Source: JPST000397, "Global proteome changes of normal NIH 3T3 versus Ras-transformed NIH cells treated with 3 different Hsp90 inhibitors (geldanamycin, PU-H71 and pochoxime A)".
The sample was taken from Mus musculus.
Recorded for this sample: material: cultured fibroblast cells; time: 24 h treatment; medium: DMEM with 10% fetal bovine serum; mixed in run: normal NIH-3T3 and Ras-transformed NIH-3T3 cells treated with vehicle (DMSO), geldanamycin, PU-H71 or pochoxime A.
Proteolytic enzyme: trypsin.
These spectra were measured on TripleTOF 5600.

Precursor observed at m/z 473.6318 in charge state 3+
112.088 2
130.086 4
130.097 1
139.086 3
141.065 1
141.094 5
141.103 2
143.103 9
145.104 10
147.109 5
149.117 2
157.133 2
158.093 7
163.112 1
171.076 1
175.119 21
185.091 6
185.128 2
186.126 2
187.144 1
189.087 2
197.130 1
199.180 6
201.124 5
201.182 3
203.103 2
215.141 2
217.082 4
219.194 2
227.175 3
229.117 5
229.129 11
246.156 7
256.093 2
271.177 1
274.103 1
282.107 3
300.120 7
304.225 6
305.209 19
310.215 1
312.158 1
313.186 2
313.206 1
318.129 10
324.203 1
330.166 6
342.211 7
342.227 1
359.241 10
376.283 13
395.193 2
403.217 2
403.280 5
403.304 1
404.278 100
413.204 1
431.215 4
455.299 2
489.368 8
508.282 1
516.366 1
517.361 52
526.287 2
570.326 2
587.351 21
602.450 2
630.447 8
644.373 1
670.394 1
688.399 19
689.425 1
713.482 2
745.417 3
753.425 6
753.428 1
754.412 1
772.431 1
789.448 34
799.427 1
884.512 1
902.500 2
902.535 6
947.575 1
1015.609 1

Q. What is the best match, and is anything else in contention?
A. (+304.21)-VLITTDLLAR
ID confidence: very high

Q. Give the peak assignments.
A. imm R-NH3 (112.088), int. LA-CO (157.133), y1-NH3 (158.093), y1 (175.119), int. TT-H2O (185.091), int. LA (185.128), int. IT-CO (187.144), int. TD-CO (189.087), int. IT-H2O (197.130), int. LI-CO (199.180), int. DL-CO (201.124), int. TT (203.103), int. IT (215.141), int. TD (217.082), int. LI (227.175), int. DL (229.117), y2-NH3 (229.129), y2 (246.156), int. TTD-H2O (300.120), int. TDL-H2O (312.158), int. TTD (318.129), int. TDL (330.166), y3-NH3 (342.211), y3 (359.241), a1 (376.283), b1 (404.278), int. ITTD (431.215), y4-NH3 (455.299), a2 (489.368), b2 (517.361), y5-NH3 (570.326), y5 (587.351), a3 (602.450), b3 (630.447), y6-H2O (670.394), y6 (688.399), b4-H2O (713.482), y7-NH3 (772.431), y7 (789.448), y8-H2O (884.512), y8 (902.535), b6 (947.575), y9 (1015.609)